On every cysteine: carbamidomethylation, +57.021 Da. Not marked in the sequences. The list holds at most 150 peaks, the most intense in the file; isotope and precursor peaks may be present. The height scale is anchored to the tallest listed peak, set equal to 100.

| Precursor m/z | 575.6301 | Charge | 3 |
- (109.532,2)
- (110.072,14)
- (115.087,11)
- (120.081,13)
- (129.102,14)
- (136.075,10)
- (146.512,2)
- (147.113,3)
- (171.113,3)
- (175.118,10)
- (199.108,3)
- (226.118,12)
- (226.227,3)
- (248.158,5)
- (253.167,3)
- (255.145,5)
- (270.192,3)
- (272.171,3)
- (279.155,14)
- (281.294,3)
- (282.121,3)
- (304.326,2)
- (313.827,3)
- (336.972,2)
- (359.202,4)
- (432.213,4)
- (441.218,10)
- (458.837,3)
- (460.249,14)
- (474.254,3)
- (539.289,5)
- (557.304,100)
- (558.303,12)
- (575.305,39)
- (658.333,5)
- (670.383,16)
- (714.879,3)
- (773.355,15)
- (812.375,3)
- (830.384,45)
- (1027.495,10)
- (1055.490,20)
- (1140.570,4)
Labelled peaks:
175.118	y1 +R
272.171	y2 +P
359.202	y3 +S
460.249	y4 +T
557.304	y5 +P
279.155	y5++
670.383	y6 +L
270.192	b2 +LR
658.333	b5 +LCD
773.355	b6 +D
830.384	b7 +G
1055.490	b9 +PQ
255.145	y2-NH3
539.289	y5-H2O
253.167	b2-NH3
812.375	b7-H2O
1027.495	a9
171.113	internal PT-CO
199.108	internal PT
226.118	internal PQ
558.303	y5 isotope
What it could be:
#1 LRLCDDGPQLPTSPR (0.99)
Mods: only the fixed ones
Elemental formula: C72H121N23O24S
Calculated mass: 1723.8676 Da
Precursor mass error: +0.5 ppm
Matched intensity: 66%
Organism: Homo sapiens

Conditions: Organism of origin: Homo sapiens. Recorded for this sample: run type: fraction series; material: kidney cortex biopsy, pooled; fraction: gel slice 15. Proteins were proteolysed with trypsin. Measured on Q Exactive HF.